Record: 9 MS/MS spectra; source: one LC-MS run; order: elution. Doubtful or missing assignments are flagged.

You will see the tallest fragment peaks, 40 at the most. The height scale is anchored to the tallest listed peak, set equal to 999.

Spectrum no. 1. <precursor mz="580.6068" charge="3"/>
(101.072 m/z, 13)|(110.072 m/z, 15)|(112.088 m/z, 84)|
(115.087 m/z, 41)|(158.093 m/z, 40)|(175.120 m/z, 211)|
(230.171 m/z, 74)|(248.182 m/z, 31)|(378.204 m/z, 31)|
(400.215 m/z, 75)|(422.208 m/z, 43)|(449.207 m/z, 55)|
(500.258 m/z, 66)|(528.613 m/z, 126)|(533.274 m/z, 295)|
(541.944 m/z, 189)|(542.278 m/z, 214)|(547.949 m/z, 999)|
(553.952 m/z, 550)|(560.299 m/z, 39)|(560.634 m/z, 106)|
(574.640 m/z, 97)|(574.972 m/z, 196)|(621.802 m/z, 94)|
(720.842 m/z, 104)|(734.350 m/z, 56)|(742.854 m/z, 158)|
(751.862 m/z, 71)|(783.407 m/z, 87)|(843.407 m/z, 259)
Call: [TMT6plex]-TS[Phospho]NERPGSGQGQGR
Posterior probability: 70%
Runners-up: [TMT6plex]-T[Phospho]SNERPGSGQGQGR (confidence 15%)
These differ only in where the modification sits.
Protein match: Smad nuclear-interacting protein 1 (SNIP1, Q8TAD8)
Peak identities, taking the likeliest candidate:
| m/z | ion |
|---|---|
| 547.949 | p-H3PO4^3+ |
| 843.407 | y9 |
| 175.120 | y1 |
| 621.802 | y12^2+ |
| 112.088 | imm(R-NH3) |
| 400.215 | b5-H3PO4^2+ |
| 230.171 | tag ion |
| 500.258 | y10^2+ |
| 449.207 | b5^2+ |
| 422.208 | y9^2+ |
| 158.093 | y1-NH3 |
| 101.072 | imm(Q) |

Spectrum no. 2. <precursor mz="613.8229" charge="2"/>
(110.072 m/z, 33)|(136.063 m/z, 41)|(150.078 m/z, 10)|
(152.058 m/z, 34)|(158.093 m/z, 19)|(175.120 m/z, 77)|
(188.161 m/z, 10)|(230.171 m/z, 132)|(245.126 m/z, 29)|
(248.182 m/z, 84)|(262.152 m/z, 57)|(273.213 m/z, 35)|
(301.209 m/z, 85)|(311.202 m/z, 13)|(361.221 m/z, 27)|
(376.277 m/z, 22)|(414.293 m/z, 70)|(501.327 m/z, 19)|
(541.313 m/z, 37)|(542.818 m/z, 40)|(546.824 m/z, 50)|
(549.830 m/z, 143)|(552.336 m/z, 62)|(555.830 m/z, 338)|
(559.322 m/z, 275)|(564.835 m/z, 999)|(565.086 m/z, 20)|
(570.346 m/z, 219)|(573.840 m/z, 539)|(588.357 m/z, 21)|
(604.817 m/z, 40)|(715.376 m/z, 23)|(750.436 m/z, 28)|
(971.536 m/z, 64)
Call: [TMT6plex]-AISS[Phospho]PTVSR
Posterior probability: 98%
Modified residues: a TMT 6/10/11-plex tag on the N-terminus and phosphorylation on S4
Formula: C46[13C]4H89N13[15N]O19P
Share of listed intensity explained: 58%
Bond coverage: 7 of 8
Protein match: Tubulin polymerization-promoting protein (TPPP, O94811)
Peak identities:
| m/z | ion |
|---|---|
| 564.835 | p-H3PO4^2+ |
| 559.322 | y5 |
| 570.346 | b4-H3PO4 |
| 230.171 | tag ion |
| 301.209 | b1 |
| 175.120 | y1 |
| 414.293 | b2 |
| 262.152 | y2 |
| 604.817 | p-H2O^2+ |
| 541.313 | y5-H2O |
| 273.213 | a1 |
| 245.126 | y2-NH3 |
| 361.221 | y3 |
| 715.376 | y7-H3PO4 |
| 501.327 | b3 |
| 158.093 | y1-NH3 |

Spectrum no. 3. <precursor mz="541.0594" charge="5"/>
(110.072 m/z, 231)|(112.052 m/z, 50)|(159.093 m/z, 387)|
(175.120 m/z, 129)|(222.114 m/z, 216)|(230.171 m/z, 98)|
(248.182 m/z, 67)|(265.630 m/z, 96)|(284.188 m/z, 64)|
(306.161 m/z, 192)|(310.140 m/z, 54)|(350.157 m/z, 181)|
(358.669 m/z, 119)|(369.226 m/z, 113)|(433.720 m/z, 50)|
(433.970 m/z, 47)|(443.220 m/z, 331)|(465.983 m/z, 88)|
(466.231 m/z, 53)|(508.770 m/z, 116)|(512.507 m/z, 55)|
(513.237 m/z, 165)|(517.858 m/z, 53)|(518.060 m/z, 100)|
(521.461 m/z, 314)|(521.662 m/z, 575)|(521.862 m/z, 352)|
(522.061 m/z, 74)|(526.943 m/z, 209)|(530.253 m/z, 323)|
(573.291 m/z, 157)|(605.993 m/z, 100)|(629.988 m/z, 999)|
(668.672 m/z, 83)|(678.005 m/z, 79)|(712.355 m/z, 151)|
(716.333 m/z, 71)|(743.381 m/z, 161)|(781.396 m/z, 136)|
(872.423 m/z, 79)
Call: [TMT6plex]-T[Phospho]LDSDEERPRPAPPDWSHMR
Posterior probability: 55%
Runners-up: [TMT6plex]-TLDS[Phospho]DEERPRPAPPDWSHMR (confidence 35%)
These differ only in where the modification sits.
Protein match: HIRA-interacting protein 3 (HIRIP3, Q9BW71)
Peak identities, taking the likeliest candidate:
| m/z | ion |
|---|---|
| 521.662 | p-H3PO4^5+ M+1 |
| 159.093 | imm(W) |
| 521.862 | p-H3PO4^5+ M+2 |
| 443.220 | y3 |
| 530.253 | y4 |
| 521.461 | p-H3PO4^5+ |
| 110.072 | imm(H) |
| 222.114 | y3^2+ |
| 306.161 | y2 |
| 350.157 | y5-NH3^2+ |
| 513.237 | y8^2+ |
| 743.381 | b5-H3PO4 |
| 175.120 | y1 |
| 358.669 | y5^2+ |
| 230.171 | tag ion |
| 265.630 | y4^2+ |
| 872.423 | b6-H3PO4 |
| 522.061 | p-H3PO4^5+ M+3 |
| 716.333 | y5 |
| 310.140 | y7^3+ |

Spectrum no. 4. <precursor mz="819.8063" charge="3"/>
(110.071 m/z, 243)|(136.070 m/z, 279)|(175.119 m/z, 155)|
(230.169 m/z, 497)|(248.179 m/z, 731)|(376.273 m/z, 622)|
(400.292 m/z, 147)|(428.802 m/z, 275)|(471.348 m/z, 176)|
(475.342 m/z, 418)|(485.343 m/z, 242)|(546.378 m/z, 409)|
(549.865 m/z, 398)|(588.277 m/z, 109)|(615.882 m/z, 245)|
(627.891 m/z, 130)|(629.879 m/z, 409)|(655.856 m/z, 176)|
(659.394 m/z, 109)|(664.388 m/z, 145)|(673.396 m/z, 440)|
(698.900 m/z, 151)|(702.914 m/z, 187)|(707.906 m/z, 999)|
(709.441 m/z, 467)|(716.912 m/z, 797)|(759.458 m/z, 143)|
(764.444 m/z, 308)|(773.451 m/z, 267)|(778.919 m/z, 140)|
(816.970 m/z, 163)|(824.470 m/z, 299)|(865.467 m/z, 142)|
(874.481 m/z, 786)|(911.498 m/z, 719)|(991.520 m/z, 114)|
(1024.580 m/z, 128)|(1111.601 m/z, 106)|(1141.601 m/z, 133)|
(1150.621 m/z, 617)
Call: [+229.1629]-K[+229.1629]VIGIEC[+58.0055]SSISDYAVK[+229.1629]
Posterior probability: 90%
Protein match: Protein arginine N-methyltransferase 1 (PRMT1, Q99873)
Peak identities:
| m/z | ion |
|---|---|
| 911.498 | y6 |
| 376.273 | y1 |
| 230.169 | tag ion |
| 709.441 | y4 |
| 475.342 | y2 |
| 546.378 | y3 |
| 549.865 | b6^2+ |
| 824.470 | y5 |
| 428.802 | b4^2+ |
| 485.343 | b5^2+ |
| 400.292 | b3^2+ |
| 1024.580 | y7 |

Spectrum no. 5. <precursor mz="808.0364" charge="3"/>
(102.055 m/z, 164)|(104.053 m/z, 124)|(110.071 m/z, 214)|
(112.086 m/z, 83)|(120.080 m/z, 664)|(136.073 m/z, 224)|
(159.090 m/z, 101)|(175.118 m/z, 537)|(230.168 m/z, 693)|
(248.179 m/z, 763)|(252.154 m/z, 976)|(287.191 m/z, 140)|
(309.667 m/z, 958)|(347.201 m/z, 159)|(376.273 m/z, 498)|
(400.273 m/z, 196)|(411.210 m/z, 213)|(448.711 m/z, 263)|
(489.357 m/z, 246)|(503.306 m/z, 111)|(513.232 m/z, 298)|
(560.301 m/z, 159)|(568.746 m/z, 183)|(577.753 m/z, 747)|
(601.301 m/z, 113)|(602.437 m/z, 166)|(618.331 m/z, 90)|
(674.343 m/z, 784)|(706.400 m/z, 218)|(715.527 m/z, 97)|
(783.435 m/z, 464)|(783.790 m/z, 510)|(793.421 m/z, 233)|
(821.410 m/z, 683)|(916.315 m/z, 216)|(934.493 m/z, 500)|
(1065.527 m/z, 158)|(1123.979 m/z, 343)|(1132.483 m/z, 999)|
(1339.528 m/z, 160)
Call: [+229.1629]-GLC[+58.0055]NFLMSDEEYDDRTAR
Posterior probability: 90%
Protein match: General transcription factor 3C polypeptide 4 (GTF3C4, Q9UKN8)
Peak identities:
| m/z | ion |
|---|---|
| 252.154 | y4^2+ |
| 309.667 | y5^2+ |
| 577.753 | y9^2+ |
| 230.168 | tag ion |
| 120.080 | imm(F) |
| 175.118 | y1 |
| 513.232 | y8^2+ |
| 448.711 | y7^2+ |
| 136.073 | imm(Y) |
| 400.273 | b2 |
| 568.746 | y9-H2O^2+ |
| 102.055 | imm(E) |
| 1339.528 | y11-NH3 |
| 347.201 | y3 |
| 287.191 | b1 |
| 104.053 | imm(M) |
| 601.301 | y5-NH3 |
| 503.306 | y4 |
| 618.331 | y5 |
| 112.086 | imm(R-NH3) |

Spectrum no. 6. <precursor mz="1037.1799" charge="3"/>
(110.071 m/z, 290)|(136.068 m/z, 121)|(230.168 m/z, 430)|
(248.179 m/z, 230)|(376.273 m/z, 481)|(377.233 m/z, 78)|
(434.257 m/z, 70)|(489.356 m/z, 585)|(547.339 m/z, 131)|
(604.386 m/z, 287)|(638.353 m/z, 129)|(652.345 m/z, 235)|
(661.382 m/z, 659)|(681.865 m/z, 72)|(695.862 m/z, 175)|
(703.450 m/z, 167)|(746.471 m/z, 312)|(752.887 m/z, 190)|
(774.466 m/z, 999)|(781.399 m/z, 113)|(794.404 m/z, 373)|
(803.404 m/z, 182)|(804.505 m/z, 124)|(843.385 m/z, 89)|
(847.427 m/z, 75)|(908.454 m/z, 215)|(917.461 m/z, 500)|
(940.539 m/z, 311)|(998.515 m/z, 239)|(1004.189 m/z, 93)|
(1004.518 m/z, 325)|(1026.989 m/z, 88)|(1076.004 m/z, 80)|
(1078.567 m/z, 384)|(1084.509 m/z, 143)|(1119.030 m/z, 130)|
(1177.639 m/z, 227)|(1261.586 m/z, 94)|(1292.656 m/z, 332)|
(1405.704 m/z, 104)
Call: [+229.1629]-FGINIPS[+79.9663]PEHSNTIDVC[+58.0055]NTVDIK[+229.1629]
Posterior probability: 85%
Protein match: E3 ubiquitin-protein ligase MSL2 (MSL2, Q9HCI7)
Peak identities:
| m/z | ion |
|---|---|
| 774.466 | b5 |
| 661.382 | b4 |
| 489.356 | y2 |
| 917.461 | b15-H3PO4^2+ |
| 376.273 | y1 |
| 230.168 | tag ion |
| 1004.518 | p-H3PO4^3+ |
| 746.471 | a5 |
| 940.539 | b7-H3PO4 |
| 110.071 | imm(H) |
| 604.386 | y3 |
| 652.345 | b10-H3PO4^2+ |
| 752.887 | b12-H3PO4^2+ |
| 803.404 | b13-H3PO4^2+ |
| 695.862 | b11-H3PO4^2+ |
| 703.450 | y4 |
| 547.339 | b3 |
| 843.385 | b13-H2O^2+ |
| 377.233 | b1 |
| 434.257 | b2 |

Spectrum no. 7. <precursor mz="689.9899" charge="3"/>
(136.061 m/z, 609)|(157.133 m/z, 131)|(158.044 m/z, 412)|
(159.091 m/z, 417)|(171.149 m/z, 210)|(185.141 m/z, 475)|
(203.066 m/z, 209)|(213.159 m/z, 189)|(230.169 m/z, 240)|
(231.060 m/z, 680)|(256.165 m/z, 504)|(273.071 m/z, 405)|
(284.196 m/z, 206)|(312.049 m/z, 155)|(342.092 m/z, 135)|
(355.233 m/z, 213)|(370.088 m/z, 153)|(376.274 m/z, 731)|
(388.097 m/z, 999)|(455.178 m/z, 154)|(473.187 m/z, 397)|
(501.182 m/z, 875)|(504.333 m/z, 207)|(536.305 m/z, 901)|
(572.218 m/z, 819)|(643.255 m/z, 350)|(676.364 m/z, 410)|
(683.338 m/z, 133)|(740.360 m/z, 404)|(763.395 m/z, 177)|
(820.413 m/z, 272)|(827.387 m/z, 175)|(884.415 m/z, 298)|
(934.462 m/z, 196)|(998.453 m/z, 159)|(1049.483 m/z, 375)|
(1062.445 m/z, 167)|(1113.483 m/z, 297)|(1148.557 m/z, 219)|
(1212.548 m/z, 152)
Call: [+42.0106]-DDDIAALVVDNGSGM[+15.9949]C[+58.0055]K[+229.1629]
Posterior probability: 90%
Protein match: Actin, cytoplasmic 1 (ACTB, P60709)
Peak identities:
| m/z | ion |
|---|---|
| 388.097 | b3 |
| 501.182 | b4 |
| 572.218 | b5 |
| 376.274 | y1 |
| 256.165 | int(IAA) |
| 158.044 | b1 |
| 273.071 | b2 |
| 740.360 | y12-NH3^2+ |
| 473.187 | a4 |
| 643.255 | b6 |
| 230.169 | tag ion |
| 355.233 | int(AALV) |
| 284.196 | int(ALV) |
| 370.088 | b3-H2O |

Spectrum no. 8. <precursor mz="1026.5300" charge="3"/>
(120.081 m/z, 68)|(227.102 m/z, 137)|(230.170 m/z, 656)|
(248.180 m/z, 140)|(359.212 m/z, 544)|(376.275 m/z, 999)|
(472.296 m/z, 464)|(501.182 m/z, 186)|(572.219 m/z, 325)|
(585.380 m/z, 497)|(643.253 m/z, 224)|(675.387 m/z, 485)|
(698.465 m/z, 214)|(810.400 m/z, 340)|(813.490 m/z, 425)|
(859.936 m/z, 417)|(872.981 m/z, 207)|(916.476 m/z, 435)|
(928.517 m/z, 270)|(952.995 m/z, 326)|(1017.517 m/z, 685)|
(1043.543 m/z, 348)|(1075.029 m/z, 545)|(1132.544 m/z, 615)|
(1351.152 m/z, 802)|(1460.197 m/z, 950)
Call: [+229.1629]-EIILDDDEC[+58.0055]PLQIFREWPSDK[+229.1629]
Posterior probability: 90%
Protein match: Afadin (AFDN, P55196)
Peak identities:
| m/z | ion |
|---|---|
| 376.275 | y1 |
| 230.170 | tag ion |
| 359.212 | b1 |
| 585.380 | b3 |
| 675.387 | y4 |
| 472.296 | b2 |
| 813.490 | b5 |
| 1043.543 | b7 |
| 928.517 | b6 |
| 698.465 | b4 |
| 872.981 | y12^2+ |
| 120.081 | imm(F) |

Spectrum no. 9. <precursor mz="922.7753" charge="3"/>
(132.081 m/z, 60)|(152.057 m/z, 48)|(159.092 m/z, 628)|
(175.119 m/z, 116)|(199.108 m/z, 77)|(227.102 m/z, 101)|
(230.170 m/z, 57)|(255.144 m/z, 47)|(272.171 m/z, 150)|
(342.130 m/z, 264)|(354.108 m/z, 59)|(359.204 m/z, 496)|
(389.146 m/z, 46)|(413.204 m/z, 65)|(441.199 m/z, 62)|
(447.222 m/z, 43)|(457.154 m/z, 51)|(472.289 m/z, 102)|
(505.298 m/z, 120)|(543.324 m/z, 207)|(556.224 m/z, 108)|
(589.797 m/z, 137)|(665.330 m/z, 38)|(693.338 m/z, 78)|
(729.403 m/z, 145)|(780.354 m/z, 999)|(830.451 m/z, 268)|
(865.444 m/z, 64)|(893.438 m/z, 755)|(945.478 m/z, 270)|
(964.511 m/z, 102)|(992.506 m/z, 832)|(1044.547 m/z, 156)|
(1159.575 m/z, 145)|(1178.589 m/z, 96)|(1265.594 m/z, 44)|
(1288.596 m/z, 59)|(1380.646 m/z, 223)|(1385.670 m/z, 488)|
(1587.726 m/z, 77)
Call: [+229.1629]-GAFC[+58.0055]DLVWSDPEDVDTWAISPR
Posterior probability: 90%
Protein match: Serine/threonine-protein phosphatase 6 catalytic subunit (PPP6C, O00743)
Peak identities:
| m/z | ion |
|---|---|
| 159.092 | imm(W) |
| 359.204 | y3 |
| 1385.670 | y12 |
| 945.478 | y8 |
| 830.451 | y7 |
| 342.130 | int(DPE) |
| 543.324 | y5 |
| 1044.547 | y9 |
| 272.171 | y2 |
| 729.403 | y6 |
| 1159.575 | y10 |
| 505.298 | b3 |
| 175.119 | y1 |
| 556.224 | int(PEDVD) |
| 472.289 | y4 |
| 227.102 | int(PE) |
| 693.338 | y12^2+ |
| 1587.726 | y14 |
| 199.108 | int(PE-CO) |
| 441.199 | int(PEDV) |
| 230.170 | tag ion |
| 457.154 | int(DPED) |
| 255.144 | y2-NH3 |
| 389.146 | int(WSD) |

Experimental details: The sample material stems from Homo sapiens. Enzyme: trypsin. Measured on Q Exactive.